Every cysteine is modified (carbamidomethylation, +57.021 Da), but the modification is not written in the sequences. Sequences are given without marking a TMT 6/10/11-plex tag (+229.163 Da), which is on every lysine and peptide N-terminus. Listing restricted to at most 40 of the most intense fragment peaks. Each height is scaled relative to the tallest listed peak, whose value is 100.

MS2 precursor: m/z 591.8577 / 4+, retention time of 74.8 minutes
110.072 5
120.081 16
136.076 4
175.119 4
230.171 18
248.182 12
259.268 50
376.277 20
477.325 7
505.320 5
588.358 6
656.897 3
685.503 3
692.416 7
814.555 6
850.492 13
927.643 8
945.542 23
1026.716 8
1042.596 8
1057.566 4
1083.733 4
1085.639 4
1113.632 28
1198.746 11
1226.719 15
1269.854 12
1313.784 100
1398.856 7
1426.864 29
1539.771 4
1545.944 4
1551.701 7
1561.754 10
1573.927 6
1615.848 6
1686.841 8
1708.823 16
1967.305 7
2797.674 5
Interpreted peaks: 376.277 (y1), 477.325 (y2), 692.416 (y4), 814.555 (b3), 927.643 (b4), 1026.716 (b5), 1083.733 (b6), 1198.746 (b7), 1313.784 (b8), 1426.864 (b9), 1573.927 (b10), 1545.944 (a10), 120.081 (F immonium), 230.171 (cleaved tag)
Peptide: KVQLVGDDLFVTNTK (confident)
Mods: only the fixed ones
Calculated monoisotopic mass: 2363.4033 Da
Precursor error: -0.7 ppm
Explained intensity: 47%
Bond coverage: 11 of 14
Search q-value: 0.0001
Source protein: Enolase (eno, P37869)
Position in protein: 308-322
Organism: Bacillus subtilis
Measured neutral mass: 2363.402 Da
Order not fixed by the main ion series: K1-Q3, T12-N13

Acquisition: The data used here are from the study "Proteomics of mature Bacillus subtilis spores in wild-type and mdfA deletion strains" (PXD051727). The sample material stems from Bacillus subtilis PY79. Recorded for this sample: strain: PY79; material: mature spores; extract: high pH reversed-phase peptide fraction; fraction: 6. Digest: trypsin. Which instrument? Orbitrap Fusion.